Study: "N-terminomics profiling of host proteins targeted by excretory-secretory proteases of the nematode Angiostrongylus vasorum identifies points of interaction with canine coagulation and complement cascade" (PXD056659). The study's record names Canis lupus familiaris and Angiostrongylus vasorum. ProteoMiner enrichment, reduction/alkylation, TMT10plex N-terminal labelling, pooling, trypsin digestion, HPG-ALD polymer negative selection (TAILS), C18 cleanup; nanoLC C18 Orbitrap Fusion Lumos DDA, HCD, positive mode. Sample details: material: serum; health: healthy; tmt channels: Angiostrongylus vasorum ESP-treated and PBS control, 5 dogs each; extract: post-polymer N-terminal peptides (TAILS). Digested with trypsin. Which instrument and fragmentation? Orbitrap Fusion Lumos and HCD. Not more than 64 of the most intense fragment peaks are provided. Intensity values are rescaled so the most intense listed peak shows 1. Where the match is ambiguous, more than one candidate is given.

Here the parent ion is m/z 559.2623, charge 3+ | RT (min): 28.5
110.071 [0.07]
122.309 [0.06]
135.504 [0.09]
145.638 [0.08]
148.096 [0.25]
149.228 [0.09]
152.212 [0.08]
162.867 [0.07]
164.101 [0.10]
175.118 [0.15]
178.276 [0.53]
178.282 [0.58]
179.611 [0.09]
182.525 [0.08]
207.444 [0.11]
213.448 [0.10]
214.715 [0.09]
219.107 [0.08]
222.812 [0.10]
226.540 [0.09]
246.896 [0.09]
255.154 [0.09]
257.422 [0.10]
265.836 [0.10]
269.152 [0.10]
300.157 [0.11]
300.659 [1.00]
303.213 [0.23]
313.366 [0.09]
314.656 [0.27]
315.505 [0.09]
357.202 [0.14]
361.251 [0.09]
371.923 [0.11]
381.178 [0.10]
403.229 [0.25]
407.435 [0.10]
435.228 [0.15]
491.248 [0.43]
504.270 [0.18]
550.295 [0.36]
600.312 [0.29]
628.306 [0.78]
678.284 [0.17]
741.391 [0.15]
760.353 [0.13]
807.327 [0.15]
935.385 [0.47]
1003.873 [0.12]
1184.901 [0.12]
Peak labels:
y1 +R 175.118
y2 +K(succ) 403.229
y4 +C(cam)D 678.284
y5 +E 807.327
y6 +Q 935.385
b2 +(tmt)-TC(cam) 491.248
b3 +H 628.306
b3²⁺ 314.656
b4 +I 741.391
b5²⁺ +Q 435.228
a3 600.312
H immonium 110.071
Call: (tmt)-TC(cam)HIQEC(cam)DK(succ)R
Conf.: good, 90%
PTMs: a TMT 6/10/11-plex tag on the N-terminus, carbamidomethylation on C2, carbamidomethylation on C7 and succinylation on K9
Theoretical neutral mass: 1674.7657 Da
Intensity explained: 35%
Bond coverage: 7 of 9
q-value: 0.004
Measured neutral mass: 1674.765 Da
Order taken from the database: T1-C2, C7-D8